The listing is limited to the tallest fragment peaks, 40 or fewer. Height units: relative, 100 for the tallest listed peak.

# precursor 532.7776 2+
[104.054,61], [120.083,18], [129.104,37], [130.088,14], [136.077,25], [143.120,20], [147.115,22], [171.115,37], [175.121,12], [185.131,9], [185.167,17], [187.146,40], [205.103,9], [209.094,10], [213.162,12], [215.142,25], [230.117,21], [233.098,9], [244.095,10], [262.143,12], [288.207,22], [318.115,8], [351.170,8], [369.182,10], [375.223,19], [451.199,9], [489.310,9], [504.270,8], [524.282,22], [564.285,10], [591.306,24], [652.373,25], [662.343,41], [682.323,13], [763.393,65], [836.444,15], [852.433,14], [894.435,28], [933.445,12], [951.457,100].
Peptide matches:
1. IGMTASELDK, probability 0.99
Mods: none
Share of listed intensity explained: 57%
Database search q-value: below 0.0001
Observed mass: 1063.541 Da
Stretches of unproven order: E7-L8
Matched peaks:
mz,ion
104.054,imm. M
129.104,y(1)-H2O
130.088,y(1)-NH3
143.120,a(2)
147.115,y(1)
171.115,b(2)
205.103,internal MT-CO
233.098,internal MT
262.143,y(2)
504.270,y(4)
591.306,y(5)
662.343,y(6)
763.393,y(7)
894.435,y(8)
933.445,y(9)-H2O
951.457,y(9)

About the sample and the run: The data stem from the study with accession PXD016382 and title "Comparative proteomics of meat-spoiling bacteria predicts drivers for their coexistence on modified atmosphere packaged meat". Experimental condition: material: bacterial cells; medium: meat simulation medium; time: exponential growth phase. Protein cleavage by trypsin. Recorded with HCD fragmentation (instrument: Q Exactive HF-X).